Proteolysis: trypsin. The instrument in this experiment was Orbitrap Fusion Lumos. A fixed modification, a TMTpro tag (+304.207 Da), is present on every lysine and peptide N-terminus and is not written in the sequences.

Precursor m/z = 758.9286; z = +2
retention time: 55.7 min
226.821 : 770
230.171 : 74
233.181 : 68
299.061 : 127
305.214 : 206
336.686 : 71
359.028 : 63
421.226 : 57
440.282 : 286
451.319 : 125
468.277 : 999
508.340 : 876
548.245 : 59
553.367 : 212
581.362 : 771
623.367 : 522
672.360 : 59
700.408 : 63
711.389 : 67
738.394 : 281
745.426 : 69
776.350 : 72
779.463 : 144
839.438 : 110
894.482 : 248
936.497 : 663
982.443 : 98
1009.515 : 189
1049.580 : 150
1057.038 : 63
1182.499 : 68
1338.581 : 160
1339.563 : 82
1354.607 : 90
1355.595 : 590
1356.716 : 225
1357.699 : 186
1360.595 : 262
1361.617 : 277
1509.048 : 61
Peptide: YLPTDN(deam)GK
Posterior probability: 99%
PTMs: deamidation on N6
Peak annotations: {"451.319": "y1", "508.340": "y2", "623.367": "y3", "738.394": "y4", "839.438": "y5", "936.497": "y6", "1049.580": "y7", "468.277": "b1", "581.362": "b2", "779.463": "b4", "894.482": "b5", "1009.515": "b6", "440.282": "a1", "553.367": "a2", "305.214": "intact tag"}